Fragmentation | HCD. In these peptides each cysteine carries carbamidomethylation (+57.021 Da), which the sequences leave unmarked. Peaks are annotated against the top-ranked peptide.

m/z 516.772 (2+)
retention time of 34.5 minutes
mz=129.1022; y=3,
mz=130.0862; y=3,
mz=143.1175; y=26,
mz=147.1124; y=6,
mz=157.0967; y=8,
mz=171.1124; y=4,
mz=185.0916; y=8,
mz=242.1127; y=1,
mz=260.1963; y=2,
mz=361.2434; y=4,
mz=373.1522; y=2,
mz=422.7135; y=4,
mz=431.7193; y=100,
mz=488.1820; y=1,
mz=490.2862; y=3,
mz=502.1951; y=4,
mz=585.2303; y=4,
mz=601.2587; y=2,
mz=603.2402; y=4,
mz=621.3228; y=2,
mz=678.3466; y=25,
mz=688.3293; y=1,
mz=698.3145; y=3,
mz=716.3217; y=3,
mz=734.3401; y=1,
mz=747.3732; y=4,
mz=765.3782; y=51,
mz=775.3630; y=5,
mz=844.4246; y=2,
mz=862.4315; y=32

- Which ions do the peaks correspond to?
  147.1124 (y1 +K) | 260.1963 (y2 +L) | 361.2434 (y3 +T) | 490.2862 (y4 +E) | 621.3228 (y5 +M) | 678.3466 (y6 +G) | 765.3782 (y7 +S) | 862.4315 (y8 +P) | 431.7193 (y8++) | 171.1124 (b2 +GI) | 129.1022 (y1-H2O) | 130.0862 (y1-NH3) | 747.3732 (y7-H2O) | 844.4246 (y8-H2O) | 422.7135 (y8-H2O++) | 143.1175 (a2) | 157.0967 (internal PS-CO) | 185.0916 (internal PS) | 242.1127 (internal PSG) | 373.1522 (internal PSGM) | 502.1951 (internal PSGME) | 603.2402 (internal PSGMET)

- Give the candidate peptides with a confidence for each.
  GIPSGMETLK
Confidence in the match: confident, 99%

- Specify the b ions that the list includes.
  b2.

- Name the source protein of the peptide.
  Sulfotransferase 1A1 (SULT1A1, P50225), residues 88 to 97; the same sequence is also encoded elsewhere (other genes: 1).

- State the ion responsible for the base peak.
  The annotation at m/z 431.7193 is y8++, which stands for the last 8 residues (PSGMETLK), charge 2+.